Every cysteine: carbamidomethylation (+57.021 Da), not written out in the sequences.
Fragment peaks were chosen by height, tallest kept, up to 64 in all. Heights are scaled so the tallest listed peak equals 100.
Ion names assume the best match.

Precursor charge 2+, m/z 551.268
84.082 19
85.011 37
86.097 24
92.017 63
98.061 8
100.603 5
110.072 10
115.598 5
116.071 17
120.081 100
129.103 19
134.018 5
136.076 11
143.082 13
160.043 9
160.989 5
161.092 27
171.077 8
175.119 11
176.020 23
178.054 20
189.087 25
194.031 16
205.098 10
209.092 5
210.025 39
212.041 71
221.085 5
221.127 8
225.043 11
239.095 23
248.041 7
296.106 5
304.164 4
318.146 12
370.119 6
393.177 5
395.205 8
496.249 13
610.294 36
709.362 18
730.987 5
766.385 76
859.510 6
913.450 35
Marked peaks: 175.12 -> y(1); 395.21 -> y(3); 496.25 -> y(4); 610.29 -> y(5); 709.36 -> y(6); 766.39 -> y(7); 913.45 -> y(8); 189.09 -> b(2); 393.18 -> b(4); 171.08 -> b(2)-H2O; 318.15 -> b(3)-H2O; 161.09 -> a(2); 205.10 -> internal FG; 304.16 -> internal FGV; 120.08 -> imm. F; 136.08 -> imm. Y
Potential peptides:
  STFGVNTGYR (almost certain)
Modified residues: none | Elemental formula: C48H72N14O16 | Calculated mass: 1100.5251 Da | Share of listed intensity explained: 45% | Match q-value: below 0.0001 | Order taken from the database: S1-T2, G8-Y9

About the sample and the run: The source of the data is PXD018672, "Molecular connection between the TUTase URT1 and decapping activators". Species of origin: Arabidopsis thaliana. The digestion used trypsin.